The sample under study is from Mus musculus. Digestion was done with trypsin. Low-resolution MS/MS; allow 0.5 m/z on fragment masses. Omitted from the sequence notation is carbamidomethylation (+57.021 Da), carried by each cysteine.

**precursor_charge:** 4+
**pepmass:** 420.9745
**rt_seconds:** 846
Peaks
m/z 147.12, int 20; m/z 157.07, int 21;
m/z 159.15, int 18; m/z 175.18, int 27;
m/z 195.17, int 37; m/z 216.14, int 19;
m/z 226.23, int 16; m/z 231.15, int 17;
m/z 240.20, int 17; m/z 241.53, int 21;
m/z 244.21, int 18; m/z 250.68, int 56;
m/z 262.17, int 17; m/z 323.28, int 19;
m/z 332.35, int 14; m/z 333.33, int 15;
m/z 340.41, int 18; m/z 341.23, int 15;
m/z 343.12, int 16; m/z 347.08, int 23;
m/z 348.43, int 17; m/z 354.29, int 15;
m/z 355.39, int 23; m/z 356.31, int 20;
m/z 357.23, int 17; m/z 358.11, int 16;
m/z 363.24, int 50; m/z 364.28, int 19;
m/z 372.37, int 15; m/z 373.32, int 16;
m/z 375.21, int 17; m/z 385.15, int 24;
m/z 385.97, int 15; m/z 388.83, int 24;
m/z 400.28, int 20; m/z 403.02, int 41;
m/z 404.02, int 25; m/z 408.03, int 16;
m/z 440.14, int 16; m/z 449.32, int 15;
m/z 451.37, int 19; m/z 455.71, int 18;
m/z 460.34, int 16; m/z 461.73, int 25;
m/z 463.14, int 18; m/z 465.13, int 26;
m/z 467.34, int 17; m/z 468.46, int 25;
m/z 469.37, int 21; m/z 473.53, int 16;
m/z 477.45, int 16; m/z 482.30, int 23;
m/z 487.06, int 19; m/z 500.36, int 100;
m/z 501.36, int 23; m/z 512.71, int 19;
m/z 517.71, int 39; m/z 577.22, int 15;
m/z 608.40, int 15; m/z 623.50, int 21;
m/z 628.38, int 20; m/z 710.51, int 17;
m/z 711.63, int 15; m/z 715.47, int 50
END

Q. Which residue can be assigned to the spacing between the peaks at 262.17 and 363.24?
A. The residue matching the gap of 101.07 is threonine (T), residue mass 101.05.

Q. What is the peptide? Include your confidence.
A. {"LKGHGSEASVSKHTSR": 0.99}

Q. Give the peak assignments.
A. y(1) (175.18), y(2)-H2O (244.21), y(4)²⁺ (250.68), y(2) (262.17), b(7)²⁺ (355.39), y(3) (363.24), y(8)²⁺ (451.37), y(4)-H2O (482.30), y(9)²⁺ (487.06), y(4) (500.36), y(4) M+1 (501.36), y(12)²⁺ (623.50), y(5) (628.38), b(14)²⁺ (710.51), y(6) (715.47)

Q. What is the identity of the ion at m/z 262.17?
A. At m/z 262.17 the ion is y(2), which denotes the last 2 residues (SR), charge 1+.

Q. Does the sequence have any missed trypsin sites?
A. After K2 and K12; 2 in total.